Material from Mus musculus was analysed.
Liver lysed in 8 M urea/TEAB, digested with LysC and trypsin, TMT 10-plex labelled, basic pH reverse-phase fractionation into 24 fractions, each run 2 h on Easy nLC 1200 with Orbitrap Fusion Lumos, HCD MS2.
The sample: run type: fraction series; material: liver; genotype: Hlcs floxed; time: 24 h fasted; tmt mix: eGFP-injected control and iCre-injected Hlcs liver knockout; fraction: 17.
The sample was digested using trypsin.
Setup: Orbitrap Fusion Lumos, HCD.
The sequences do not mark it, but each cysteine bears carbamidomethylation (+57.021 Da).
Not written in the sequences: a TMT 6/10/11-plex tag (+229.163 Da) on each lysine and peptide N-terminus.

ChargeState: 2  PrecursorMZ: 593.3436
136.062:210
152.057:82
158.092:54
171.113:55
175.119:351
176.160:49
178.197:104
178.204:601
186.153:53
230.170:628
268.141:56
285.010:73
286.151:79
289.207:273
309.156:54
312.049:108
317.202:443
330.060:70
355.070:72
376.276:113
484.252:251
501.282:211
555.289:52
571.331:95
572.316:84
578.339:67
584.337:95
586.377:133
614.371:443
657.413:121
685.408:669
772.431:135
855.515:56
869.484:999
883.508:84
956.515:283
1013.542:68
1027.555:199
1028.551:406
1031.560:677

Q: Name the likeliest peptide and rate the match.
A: SPSLAPTQR (secure, 99%)

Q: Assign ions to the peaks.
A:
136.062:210 none
152.057:82 none
158.092:54 y1-NH3
171.113:55 none
175.119:351 y1
176.160:49 none
178.197:104 none
178.204:601 none
186.153:53 none
230.170:628 intact tag
268.141:56 none
285.010:73 none
286.151:79 y2-NH3
289.207:273 a1
309.156:54 none
312.049:108 none
317.202:443 b1
330.060:70 none
355.070:72 none
376.276:113 none
484.252:251 y4-NH3
501.282:211 b3
555.289:52 y5-NH3
571.331:95 none
572.316:84 y5
578.339:67 none
584.337:95 p-H2O++
586.377:133 a4
614.371:443 b4
657.413:121 a5
685.408:669 b5
772.431:135 y7
855.515:56 a7
869.484:999 y8
883.508:84 b7
956.515:283 none
1013.542:68 none
1027.555:199 none
1028.551:406 none
1031.560:677 none